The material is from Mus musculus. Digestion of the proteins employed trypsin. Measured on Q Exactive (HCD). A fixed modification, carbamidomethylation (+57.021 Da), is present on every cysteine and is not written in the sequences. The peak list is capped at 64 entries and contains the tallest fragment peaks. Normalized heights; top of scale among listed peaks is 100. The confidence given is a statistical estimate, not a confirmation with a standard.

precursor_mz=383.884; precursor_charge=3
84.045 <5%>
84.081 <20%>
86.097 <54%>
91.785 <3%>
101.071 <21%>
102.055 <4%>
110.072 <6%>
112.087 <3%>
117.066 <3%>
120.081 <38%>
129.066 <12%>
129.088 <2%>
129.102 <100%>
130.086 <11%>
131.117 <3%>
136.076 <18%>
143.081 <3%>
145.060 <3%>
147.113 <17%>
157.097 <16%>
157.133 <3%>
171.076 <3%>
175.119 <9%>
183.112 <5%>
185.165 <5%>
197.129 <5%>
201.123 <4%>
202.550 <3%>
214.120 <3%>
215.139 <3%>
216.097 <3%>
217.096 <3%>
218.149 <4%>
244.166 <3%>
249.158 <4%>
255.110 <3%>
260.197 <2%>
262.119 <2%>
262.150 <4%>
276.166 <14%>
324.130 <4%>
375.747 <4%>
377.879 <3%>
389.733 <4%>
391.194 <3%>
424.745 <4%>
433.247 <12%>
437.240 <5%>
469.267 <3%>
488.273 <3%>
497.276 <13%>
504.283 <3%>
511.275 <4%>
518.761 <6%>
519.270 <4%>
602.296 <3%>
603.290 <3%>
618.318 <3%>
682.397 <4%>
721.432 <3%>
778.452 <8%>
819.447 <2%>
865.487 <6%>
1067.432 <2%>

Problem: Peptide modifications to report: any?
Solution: No modification to report.

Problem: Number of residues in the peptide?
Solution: Length: 12 residues.

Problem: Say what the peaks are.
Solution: 147.113 -> y1 +K | 218.149 -> y2 +A | 721.432 -> y6 | 778.452 -> y7 +G | 389.733 -> y7++ | 865.487 -> y8 +S | 433.247 -> y8++ | 497.276 -> y10++ +GA | 157.097 -> b2 +GV | 214.120 -> b3 +G | 130.086 -> y1-NH3 | 201.123 -> y2-NH3 | 488.273 -> y10-H2O++ | 129.102 -> a2 | 377.879 -> precursor-H2O+++ | 101.071 -> internal GA-CO | 117.066 -> internal SG-CO | 129.066 -> internal GA | 145.060 -> internal SG | 216.097 -> internal GAS | 84.081 -> imm K-NH3 | 86.097 -> imm L/I | 112.087 -> imm R-NH3 | 120.081 -> imm F

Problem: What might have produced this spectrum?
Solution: GVGASGSFRLAK (99%)

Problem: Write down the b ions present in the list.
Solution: b2 and b3.

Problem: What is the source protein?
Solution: Histone H1.0 (H1-0, P10922), residues 86 to 97; the same sequence is also encoded elsewhere (other genes: 1).

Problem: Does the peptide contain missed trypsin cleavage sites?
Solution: The number of missed sites is 1: after R9.